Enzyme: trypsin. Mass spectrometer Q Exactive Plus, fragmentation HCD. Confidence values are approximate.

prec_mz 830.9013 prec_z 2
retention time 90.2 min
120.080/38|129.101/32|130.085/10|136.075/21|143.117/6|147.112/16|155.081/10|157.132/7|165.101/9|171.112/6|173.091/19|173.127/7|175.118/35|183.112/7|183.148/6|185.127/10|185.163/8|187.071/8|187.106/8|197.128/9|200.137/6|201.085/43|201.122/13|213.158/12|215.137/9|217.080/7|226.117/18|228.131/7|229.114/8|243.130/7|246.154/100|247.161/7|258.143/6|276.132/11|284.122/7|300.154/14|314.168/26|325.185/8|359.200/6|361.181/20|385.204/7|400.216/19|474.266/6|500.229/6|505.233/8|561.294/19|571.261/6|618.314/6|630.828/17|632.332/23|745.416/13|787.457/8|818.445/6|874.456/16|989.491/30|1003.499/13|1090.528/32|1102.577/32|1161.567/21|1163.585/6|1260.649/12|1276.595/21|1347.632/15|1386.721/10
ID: AELADASEELASLN(+0.98)AR - 99%
Modified residues: deamidation on N14
Chemical formula: C68H113N19O29
Precursor mass error: -4.3 ppm
Matched intensity: 55%
Bond coverage: 14 of 15
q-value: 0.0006
Neutral mass: 1659.788 Da
What each peak is:
y(1) +R: 175.118
y(2) +A: 246.154
y(3) +N(+0.98): 361.181
y(4) +L: 474.266
y(5) +S: 561.294
y(6) +A: 632.332
y(7) +L: 745.416
y(8) +E: 874.456
y(9) +E: 1003.499
y(10) +S: 1090.528
y(11) +A: 1161.567
y(12) +D: 1276.595
y(13) +A: 1347.632
b(2) +AE: 201.085
b(3) +L: 314.168
b(4) +A: 385.204
b(5) +D: 500.229
a(2): 173.091
internal LA-CO: 157.132
internal SL-CO: 173.127
internal SL-H2O: 183.112
internal LA: 185.127
internal AD: 187.071
internal SL: 201.122
internal EL-CO: 215.137
internal SE: 217.080
internal EL: 243.130
internal LAD: 300.154